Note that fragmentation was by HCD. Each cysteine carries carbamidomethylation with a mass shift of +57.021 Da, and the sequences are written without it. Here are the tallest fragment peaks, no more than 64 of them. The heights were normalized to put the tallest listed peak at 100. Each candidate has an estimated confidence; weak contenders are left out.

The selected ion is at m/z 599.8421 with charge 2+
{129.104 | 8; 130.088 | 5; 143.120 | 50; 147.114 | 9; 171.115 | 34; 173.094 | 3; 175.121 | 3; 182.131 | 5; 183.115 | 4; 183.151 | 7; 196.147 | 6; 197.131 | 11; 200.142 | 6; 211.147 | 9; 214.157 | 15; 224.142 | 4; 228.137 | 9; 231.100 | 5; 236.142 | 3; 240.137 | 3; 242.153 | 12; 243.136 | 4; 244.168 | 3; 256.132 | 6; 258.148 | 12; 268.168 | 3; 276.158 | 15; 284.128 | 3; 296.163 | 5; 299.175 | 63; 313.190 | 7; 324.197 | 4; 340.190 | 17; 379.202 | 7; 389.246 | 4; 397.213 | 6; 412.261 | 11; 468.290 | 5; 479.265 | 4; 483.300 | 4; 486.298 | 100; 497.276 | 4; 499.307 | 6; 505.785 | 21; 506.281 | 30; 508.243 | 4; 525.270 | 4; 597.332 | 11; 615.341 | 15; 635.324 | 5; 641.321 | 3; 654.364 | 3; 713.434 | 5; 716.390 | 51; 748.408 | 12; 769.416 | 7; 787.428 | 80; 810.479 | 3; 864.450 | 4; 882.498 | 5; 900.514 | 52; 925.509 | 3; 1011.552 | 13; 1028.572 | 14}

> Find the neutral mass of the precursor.
First m/z − 1.00728, then × 2: 1197.670 Da.

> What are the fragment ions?
147.114 y1 +K, 276.158 y2 +E, 389.246 y3 +L, 486.298 y4 +P, 615.341 y5 +E, 716.390 y6 +T, 787.428 y7 +A, 900.514 y8 +L, 1028.572 y9 +Q, 171.115 b2 +AV, 299.175 b3 +Q, 412.261 b4 +L, 483.300 b5 +A, 129.104 y1-18, 130.088 y1-17, 258.148 y2-18, 468.290 y4-18, 597.332 y5-18, 769.416 y7-18, 882.498 y8-18, 1011.552 y9-17, 505.785 y9-18^2, 506.281 y9-17^2, 143.120 a2, 173.094 internal AT, 183.151 internal PL-28, 200.142 internal VQ-28, 211.147 internal PL, 214.157 internal QL-28, 228.137 internal VQ, 231.100 internal TE, 242.153 internal QL, 243.136 internal LE, 313.190 internal QLA, 340.190 internal EPL

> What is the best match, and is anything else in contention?
1) AVQLATEPLEK (almost certain, 99%)

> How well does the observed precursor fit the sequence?
With a calculated m/z of 599.8375, the error comes to +7.6 ppm.

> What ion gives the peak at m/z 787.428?
Ion y7 is the peak at m/z 787.428: the last 7 residues (ATEPLEK), charge 1+.

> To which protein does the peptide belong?
Cysteine--tRNA ligase, cytoplasmic (CARS1, P49589), residues 158 to 168.

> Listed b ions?
b2, b3, b4 and b5.